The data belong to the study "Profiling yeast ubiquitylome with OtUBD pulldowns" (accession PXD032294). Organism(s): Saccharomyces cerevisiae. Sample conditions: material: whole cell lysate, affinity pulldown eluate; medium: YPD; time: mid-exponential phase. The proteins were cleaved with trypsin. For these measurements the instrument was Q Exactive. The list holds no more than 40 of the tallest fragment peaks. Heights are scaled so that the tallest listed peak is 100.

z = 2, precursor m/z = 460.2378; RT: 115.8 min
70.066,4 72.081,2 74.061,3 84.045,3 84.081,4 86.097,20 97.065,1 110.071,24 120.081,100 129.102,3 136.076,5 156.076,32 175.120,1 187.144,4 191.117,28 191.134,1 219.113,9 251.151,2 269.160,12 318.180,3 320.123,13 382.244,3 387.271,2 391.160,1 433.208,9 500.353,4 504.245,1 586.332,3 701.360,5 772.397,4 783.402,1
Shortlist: {"FADGFLIH": "confident, 99%"}
PTMs: none | Elemental formula: C45H62N10O11 | Calculated monoisotopic mass: 918.4600 Da | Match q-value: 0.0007 | Source protein: Small ribosomal subunit protein uS3 (RPS3, P05750) | Residues the ladder does not order: none
Identified fragments:
70.066,4[none] 72.081,2[none] 74.061,3[none] 84.045,3[none] 84.081,4[none] 86.097,20[L/I immonium] 97.065,1[none] 110.071,24[H immonium] 120.081,100[F immonium] 129.102,3[none] 136.076,5[none] 156.076,32[y1] 175.120,1[none] 187.144,4[none] 191.117,28[a2] 191.134,1[none] 219.113,9[b2] 251.151,2[y2-H2O] 269.160,12[y2] 318.180,3[internal GFL] 320.123,13[internal DGF] 382.244,3[y3] 387.271,2[none] 391.160,1[b4] 433.208,9[internal DGFL] 500.353,4[none] 504.245,1[none] 586.332,3[y5] 701.360,5[y6] 772.397,4[y7] 783.402,1[none]